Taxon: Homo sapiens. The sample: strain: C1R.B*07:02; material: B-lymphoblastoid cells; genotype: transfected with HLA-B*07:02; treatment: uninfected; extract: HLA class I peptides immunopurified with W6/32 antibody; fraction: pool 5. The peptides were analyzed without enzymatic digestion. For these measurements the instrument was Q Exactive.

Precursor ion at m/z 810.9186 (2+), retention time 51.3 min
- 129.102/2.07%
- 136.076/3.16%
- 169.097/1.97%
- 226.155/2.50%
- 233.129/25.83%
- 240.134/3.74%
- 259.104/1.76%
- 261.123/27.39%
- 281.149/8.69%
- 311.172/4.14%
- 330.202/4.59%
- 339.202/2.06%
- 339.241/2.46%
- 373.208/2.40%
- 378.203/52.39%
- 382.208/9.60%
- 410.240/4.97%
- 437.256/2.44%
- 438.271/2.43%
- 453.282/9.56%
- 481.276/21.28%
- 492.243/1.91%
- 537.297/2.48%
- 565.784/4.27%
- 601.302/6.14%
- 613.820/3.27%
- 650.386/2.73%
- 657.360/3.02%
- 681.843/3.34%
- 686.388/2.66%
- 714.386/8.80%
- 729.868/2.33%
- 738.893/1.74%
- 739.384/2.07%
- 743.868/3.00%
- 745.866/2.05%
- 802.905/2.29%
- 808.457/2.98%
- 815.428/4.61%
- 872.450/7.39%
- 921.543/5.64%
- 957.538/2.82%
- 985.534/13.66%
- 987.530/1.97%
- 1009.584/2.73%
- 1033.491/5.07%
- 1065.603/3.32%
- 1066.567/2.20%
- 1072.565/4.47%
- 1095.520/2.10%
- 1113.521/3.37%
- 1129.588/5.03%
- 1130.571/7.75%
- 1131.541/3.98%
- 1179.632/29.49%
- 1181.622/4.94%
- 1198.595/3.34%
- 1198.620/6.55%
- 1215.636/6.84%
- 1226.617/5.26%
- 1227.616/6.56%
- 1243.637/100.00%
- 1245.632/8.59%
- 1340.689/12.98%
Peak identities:
- 281.149: y2
- 378.203: y3
- 492.243: y4
- 339.241: b3
- 601.302: b5
- 714.386: b6
- 815.428: b7
- 872.450: b8
- 985.534: b9
- 1072.565: b10
- 1129.588: b11
- 1243.637: b12
- 1340.689: b13
- 745.866: y14-NH3²⁺
- 650.386: b6-CH4SO
- 808.457: b8-CH4SO
- 921.543: b9-CH4SO
- 1179.632: b12-CH4SO
- 1226.617: b12-NH3
- 743.868: b14-NH3²⁺
- 686.388: a6
- 957.538: a9
- 1215.636: a12
- 226.155: int(PK)
- 233.129: int(PY-CO)
- 259.104: int(SGN)
- 261.123: int(PY)
- 136.076: immonium Y
- 1227.616: b12-NH3 isotope
Likeliest peptide: LPKM(ox)DITGLSGNPYV
Assignment confidence: high
PTMs: oxidation on M4; Chemical formula: C72H117N17O23S; Calculated mass: 1619.8229 Da; Bond coverage: 10 of 14; Protein's organism: Homo sapiens; Residues whose order the peaks leave open: L1-K3, M4-D5, Y14-V15